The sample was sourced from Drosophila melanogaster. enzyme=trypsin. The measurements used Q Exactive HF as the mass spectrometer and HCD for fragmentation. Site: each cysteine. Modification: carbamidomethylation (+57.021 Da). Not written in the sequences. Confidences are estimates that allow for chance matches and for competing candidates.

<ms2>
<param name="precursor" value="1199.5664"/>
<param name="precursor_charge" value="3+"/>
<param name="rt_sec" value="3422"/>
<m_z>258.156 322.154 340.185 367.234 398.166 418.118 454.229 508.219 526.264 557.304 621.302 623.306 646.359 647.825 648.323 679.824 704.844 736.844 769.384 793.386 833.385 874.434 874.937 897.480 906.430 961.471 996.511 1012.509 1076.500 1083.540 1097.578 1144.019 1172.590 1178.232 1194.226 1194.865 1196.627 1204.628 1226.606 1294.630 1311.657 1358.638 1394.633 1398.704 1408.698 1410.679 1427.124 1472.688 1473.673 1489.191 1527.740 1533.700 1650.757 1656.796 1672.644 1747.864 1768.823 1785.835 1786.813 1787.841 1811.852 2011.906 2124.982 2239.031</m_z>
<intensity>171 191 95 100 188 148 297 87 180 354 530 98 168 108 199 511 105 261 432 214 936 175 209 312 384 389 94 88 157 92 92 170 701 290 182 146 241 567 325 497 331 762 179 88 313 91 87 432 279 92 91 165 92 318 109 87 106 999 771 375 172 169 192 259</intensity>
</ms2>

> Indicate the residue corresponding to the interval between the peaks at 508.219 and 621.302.
The difference is 113.083, which corresponds to leucine or isoleucine (L/I), residue mass 113.084.

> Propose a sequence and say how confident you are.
{"VVVSFNVNHTVDSEEEPEINPNADKPDLGEM(+15.99)R": "99%"}

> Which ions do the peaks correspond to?
322.154	y2 +M(+15.99)R
508.219	y4 +GE
621.302	y5 +L
833.385	y7 +PD
961.471	y8 +K
1076.500	y9 +D
1358.638	y12 +PNA
679.824	y12²⁺
1472.688	y13 +N
736.844	y13²⁺
793.386	y14²⁺ +I
1811.852	y16 +PE
906.430	y16²⁺
646.359	b6
996.511	b9 +VNH
1097.578	b10 +T
1196.627	b11 +V
1311.657	b12 +D
1398.704	b13 +S
1527.740	b14 +E
1656.796	b15 +E
1785.835	b16 +E
2011.906	b18 +PE
2124.982	b19 +I
2239.031	b20 +N
258.156	y2-CH4SO
557.304	y5-CH4SO
769.384	y7-CH4SO
897.480	y8-CH4SO
1012.509	y9-CH4SO
1083.540	y10-CH4SO
704.844	y13-CH4SO²⁺
1747.864	y16-CH4SO
874.434	y16-CH4SO²⁺
367.234	b4-H2O
1294.630	b12-NH3
647.825	b12-NH3²⁺
1768.823	b16-NH3
1178.232	p-CH4SO³⁺
340.185	int PEI
398.166	int PNAD
454.229	int PEIN
526.264	int PNADK
874.937	y16-CH4SO²⁺ isotope

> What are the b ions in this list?
b6, b9, b10, b11, b12, b13, b14, b15, b16, b18, b19 and b20.

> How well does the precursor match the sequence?
The calculated m/z is 1199.5652, so the error is +1.0 ppm.

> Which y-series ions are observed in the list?
y2, y4, y5, y7, y8, y9, y12, y13, y14 and y16.

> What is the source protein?
CG6459 protein (CG6459, A0APE4), residues 120 to 151 (other genes whose proteins hold it: 1).